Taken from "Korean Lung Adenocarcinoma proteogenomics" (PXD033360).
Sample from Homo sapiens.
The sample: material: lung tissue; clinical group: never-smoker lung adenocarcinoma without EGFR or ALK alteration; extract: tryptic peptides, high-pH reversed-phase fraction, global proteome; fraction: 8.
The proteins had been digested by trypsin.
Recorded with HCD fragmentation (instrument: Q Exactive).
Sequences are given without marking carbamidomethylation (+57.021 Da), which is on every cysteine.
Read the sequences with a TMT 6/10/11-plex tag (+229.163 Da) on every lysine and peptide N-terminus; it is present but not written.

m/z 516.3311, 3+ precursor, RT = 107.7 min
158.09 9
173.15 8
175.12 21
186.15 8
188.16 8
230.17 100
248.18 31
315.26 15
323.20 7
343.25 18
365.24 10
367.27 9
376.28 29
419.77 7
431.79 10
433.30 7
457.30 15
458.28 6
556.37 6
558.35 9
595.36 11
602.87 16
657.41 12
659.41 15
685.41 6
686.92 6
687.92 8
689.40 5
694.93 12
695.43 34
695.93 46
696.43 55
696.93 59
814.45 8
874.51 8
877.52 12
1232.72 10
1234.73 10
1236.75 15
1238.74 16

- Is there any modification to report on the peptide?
  No.

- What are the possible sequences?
  LNVEEKK
Estimated confidence: strong

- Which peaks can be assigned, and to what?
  {"230.17": "whole tag", "315.26": "a1", "343.25": "b1", "367.27": "y2(2+)", "376.28": "y1", "431.79": "y3(2+)", "457.30": "b2", "556.37": "b3", "602.87": "y6(2+)", "657.41": "a4", "685.41": "b4", "814.45": "b5"}

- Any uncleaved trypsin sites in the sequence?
  Missed cleavages: 1; C-terminal to K6.

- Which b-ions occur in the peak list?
  b1, b2, b3, b4 and b5.